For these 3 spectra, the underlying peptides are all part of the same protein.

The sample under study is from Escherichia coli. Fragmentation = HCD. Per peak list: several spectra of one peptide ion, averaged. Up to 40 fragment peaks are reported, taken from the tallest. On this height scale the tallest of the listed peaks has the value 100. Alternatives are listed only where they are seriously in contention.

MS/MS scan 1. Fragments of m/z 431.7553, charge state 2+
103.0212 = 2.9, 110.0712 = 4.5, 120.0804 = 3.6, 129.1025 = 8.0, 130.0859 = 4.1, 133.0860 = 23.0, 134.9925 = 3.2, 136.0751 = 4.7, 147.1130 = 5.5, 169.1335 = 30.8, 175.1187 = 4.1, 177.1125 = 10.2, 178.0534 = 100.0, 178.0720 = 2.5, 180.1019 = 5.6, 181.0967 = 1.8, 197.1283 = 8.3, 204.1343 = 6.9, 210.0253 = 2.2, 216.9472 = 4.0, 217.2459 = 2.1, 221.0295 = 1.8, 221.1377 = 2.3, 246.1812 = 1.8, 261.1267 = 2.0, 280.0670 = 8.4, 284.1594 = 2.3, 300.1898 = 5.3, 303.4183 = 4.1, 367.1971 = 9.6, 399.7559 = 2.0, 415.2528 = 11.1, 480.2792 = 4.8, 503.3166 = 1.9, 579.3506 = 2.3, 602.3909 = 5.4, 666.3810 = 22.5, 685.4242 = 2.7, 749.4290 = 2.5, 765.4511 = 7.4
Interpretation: PVSVLYGK 99%
Matched peaks: 147.1130 y1 +K | 204.1343 y2 +G | 367.1971 y3 +Y | 480.2792 y4 +L | 579.3506 y5 +V | 666.3810 y6 +S | 765.4511 y7 +V | 197.1283 b2 +PV | 284.1594 b3 +S | 129.1025 y1-H2O | 130.0859 y1-NH3 | 169.1335 a2 | 300.1898 SVL internal | 136.0751 imm Y

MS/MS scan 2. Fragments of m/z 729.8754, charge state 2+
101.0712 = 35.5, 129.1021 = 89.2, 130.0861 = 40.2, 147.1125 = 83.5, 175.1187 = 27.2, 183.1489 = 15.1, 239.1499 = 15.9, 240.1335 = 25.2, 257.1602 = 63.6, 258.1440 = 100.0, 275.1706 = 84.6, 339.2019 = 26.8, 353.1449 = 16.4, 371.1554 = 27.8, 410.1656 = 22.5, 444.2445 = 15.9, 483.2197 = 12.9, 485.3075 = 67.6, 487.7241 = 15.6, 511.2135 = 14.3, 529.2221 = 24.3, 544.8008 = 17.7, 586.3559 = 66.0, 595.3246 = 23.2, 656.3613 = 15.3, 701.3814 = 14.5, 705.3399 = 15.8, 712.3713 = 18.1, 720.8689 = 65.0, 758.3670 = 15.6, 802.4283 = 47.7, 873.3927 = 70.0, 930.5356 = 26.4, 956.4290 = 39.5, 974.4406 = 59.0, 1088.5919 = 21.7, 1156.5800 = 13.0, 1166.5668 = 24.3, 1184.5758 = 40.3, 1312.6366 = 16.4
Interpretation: Q(pyro)SATGTKTDTPIQK 99%
Matched peaks: 147.1125 y1 +K | 275.1706 y2 +Q | 485.3075 y4 +PI | 586.3559 y5 +T | 701.3814 y6 +D | 802.4283 y7 +T | 1088.5919 y10 +GTK | 544.8008 y10^2 | 595.3246 y11^2 +T | 371.1554 b4 | 529.2221 b6 +GT | 758.3670 b8 +KT | 873.3927 b9 +D | 974.4406 b10 +T | 487.7241 b10^2 | 1184.5758 b12 +PI | 1312.6366 b13 +Q | 129.1021 y1-H2O | 130.0861 y1-NH3 | 257.1602 y2-H2O | 258.1440 y2-NH3 | 353.1449 b4-H2O | 410.1656 b5-H2O | 511.2135 b6-H2O | 956.4290 b10-H2O | 1166.5668 b12-H2O | 1156.5800 a12 | 720.8689 parent-H2O^2 | 339.2019 PIQ internal | 101.0712 imm Q

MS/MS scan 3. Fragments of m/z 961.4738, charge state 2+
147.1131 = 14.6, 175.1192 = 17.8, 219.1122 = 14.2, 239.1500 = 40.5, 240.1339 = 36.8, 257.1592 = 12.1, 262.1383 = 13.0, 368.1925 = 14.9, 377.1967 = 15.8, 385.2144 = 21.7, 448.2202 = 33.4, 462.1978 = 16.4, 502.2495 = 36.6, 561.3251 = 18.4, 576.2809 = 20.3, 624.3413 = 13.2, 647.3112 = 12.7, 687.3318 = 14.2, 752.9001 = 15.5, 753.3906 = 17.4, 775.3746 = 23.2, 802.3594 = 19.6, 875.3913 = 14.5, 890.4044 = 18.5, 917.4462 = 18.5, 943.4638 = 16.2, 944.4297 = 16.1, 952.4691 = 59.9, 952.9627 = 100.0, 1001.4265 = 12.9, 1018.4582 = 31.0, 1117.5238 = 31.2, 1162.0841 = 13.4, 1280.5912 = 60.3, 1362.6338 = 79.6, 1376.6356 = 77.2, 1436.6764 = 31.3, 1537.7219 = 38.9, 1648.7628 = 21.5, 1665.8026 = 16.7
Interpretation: QKQTGVYVQDQAQWDK 99%
Matched peaks: 147.1131 y1 +K | 262.1383 y2 +D | 448.2202 y3 +W | 576.2809 y4 +Q | 647.3112 y5 +A | 775.3746 y6 +Q | 890.4044 y7 +D | 1018.4582 y8 +Q | 1117.5238 y9 +V | 1280.5912 y10 +Y | 1436.6764 y12 +GV | 1537.7219 y13 +T | 1665.8026 y14 +Q | 257.1592 b2 +QK | 385.2144 b3 +Q | 1001.4265 y8-NH3 | 1362.6338 y11-NH3 | 1648.7628 y14-NH3 | 239.1500 b2-H2O | 240.1339 b2-NH3 | 368.1925 b3-NH3 | 624.3413 b6-H2O | 952.4691 parent-H2O^2 | 952.9627 parent-NH3^2

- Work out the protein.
  Ferrichrome outer membrane transporter/phage receptor (fhuA, P06971).

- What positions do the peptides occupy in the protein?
  QSATGTKTDTPIQK (65-78), PVSVLYGK (168-175), QKQTGVYVQDQAQWDK (462-477).

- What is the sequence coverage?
  Of 747 residues, they cover 38 (5%).